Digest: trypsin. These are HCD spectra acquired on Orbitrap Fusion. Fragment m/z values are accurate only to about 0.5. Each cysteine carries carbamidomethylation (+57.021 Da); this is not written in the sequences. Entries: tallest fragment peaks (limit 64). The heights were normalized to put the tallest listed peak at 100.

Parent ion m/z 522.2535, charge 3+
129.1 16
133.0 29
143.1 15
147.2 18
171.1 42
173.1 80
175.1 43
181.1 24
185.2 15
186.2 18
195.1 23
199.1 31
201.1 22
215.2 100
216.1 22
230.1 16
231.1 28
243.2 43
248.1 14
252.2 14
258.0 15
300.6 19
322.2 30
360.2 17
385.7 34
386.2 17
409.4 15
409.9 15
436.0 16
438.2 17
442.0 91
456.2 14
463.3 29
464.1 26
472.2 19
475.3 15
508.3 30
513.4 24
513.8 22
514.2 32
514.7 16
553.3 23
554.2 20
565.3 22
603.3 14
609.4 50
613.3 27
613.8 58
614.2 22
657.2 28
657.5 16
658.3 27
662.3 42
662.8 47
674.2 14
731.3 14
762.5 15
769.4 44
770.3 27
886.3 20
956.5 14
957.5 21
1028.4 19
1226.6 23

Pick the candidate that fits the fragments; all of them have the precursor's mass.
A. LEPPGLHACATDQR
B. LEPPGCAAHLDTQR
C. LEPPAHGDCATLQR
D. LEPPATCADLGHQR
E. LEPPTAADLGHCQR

E, peptide LEPPTAADLGHCQR.

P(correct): 99%
Fragment assignments: 175.1 -> y1 | 463.3 -> y3 | 300.6 -> y4 2+ | 657.2 -> y5 | 385.7 -> y6 2+ | 956.5 -> y8 | 514.2 -> y9 2+ | 613.3 -> y11 2+ | 662.3 -> y12 2+ | 442.0 -> y12 3+ | 243.2 -> b2 | 609.4 -> b6 | 322.2 -> b3-H2O | 215.2 -> a2